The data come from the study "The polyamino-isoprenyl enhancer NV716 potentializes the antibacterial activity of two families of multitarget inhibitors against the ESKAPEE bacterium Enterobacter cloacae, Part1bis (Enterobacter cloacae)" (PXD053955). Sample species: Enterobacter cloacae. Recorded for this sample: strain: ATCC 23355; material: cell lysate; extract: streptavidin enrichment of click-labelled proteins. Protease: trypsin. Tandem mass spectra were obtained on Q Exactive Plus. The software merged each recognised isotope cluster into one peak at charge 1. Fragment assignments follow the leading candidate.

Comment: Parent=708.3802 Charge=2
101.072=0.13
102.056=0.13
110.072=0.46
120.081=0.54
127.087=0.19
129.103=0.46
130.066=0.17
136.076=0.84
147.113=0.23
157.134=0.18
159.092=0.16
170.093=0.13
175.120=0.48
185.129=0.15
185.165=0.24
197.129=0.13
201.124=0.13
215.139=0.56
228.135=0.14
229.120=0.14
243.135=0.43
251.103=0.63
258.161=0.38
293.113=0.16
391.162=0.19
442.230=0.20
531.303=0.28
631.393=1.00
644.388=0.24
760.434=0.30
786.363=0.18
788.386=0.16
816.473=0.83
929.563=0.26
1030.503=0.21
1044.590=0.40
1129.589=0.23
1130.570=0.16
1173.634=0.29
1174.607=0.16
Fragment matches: 175.12 [y1 +R]; 631.39 [y5]; 816.47 [y7 +GQ]; 929.56 [y8 +L]; 1044.59 [y9 +D]; 1173.63 [y10 +E]; 243.14 [b2 +LE]; 215.14 [a2]; 101.07 [imm(Q)]; 102.06 [imm(E)]; 120.08 [imm(F)]
Suggested sequence: LEEDLGQPLFVR
How sure: 0.99
Other candidates: none
PTMs: none; Precursor mass error: +0.2 ppm; Bond coverage: 6 of 11; Observed mass: 1414.746 Da; Stretches of unproven order: L1-E2, G6-Q7, P8-V11